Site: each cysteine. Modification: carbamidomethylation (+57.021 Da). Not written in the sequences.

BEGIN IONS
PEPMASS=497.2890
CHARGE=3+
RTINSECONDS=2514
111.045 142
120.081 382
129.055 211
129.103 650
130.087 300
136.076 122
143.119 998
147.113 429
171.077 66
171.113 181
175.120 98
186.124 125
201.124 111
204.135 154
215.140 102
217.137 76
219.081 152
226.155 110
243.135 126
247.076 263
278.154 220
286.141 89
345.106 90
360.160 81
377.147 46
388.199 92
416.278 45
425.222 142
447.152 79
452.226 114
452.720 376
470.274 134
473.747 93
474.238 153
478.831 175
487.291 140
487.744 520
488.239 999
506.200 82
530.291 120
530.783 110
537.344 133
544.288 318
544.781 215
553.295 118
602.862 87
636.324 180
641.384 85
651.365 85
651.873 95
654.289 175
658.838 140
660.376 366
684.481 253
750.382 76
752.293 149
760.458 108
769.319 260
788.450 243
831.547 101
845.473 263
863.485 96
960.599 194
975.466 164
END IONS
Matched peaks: 147.113 -> y1, 684.481 -> y6, 831.547 -> y7, 416.278 -> y7 2+, 960.599 -> y8, 537.344 -> y9 2+, 602.862 -> y10 2+, 660.376 -> y11 2+, 171.113 -> b2, 286.141 -> b3, 129.103 -> y1-H2O, 130.087 -> y1-NH3, 201.124 -> y2-NH3, 651.365 -> y11-H2O 2+, 143.119 -> a2, 360.160 -> internal IDM, 120.081 -> immonium F, 651.873 -> y11-H2O 2+ M+1
Possible identities:
1) GIDMIEFPKKIAK	99%
Modifications: none
Monoisotopic mass: 1488.8374 Da
Mass error: +5.2 ppm
Organism: Homo sapiens
Observed mass: 1488.845 Da
Order not fixed by the main ion series: G1-I2, P8-A12

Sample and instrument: The sample was prepared from Homo sapiens. The peptides result from digestion with trypsin. These are HCD spectra.